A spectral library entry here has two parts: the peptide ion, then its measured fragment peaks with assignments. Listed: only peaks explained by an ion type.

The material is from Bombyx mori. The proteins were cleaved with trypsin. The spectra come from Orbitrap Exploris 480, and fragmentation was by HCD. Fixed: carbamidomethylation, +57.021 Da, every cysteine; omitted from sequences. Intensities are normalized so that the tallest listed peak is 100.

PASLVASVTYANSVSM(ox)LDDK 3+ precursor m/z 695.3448
169.097 <51> b2
173.129 <46> SL-CO internal
201.124 <34> SL internal
202.084 <22> NS internal
256.131 <36> b3
262.141 <27> y2
274.143 <26> SVS internal
369.214 <40> b4
377.169 <25> y3
468.284 <45> b5
490.254 <27> y4
539.319 <43> b6
608.345 <38> b7-H2O
626.361 <29> b7
660.320 <56> y6-CH4SO
724.320 <100> y6
808.456 <66> b9-H2O
823.389 <37> y7
846.421 <28> y8-CH4SO
910.428 <38> y8
960.470 <43> y9-CH4SO
1007.451 <22> y9-NH3
1024.468 <51> y9
1031.502 <23> y10-CH4SO
1078.479 <23> y10-NH3
1095.507 <41> y10
Match confidence: 99%

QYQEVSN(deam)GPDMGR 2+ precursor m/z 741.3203
175.119 <9> y1
232.141 <16> y2
258.108 <23> QE internal
264.135 <28> a2
274.119 <18> b2-H2O
275.102 <14> b2-NH3
292.129 <18> b2
357.178 <5> QEV internal
363.181 <35> y3
402.179 <9> b3-H2O
403.162 <44> b3-NH3
420.188 <10> b3
531.222 <13> b4-H2O
532.207 <19> b4-NH3
549.228 <5> b4
575.262 <9> y5
630.289 <5> b5-H2O
632.283 <100> y6
729.299 <5> y7-H2O
732.318 <16> precursor-H2O 2+
747.309 <32> y7
816.329 <5> y8-H2O
832.351 <6> b7-H2O
834.341 <81> y8
933.411 <29> y9
1044.448 <5> y10-H2O
1062.453 <24> y10
1172.510 <4> y11-H2O
1173.490 <9> y11-NH3
1190.512 <15> y11
Match confidence: 99%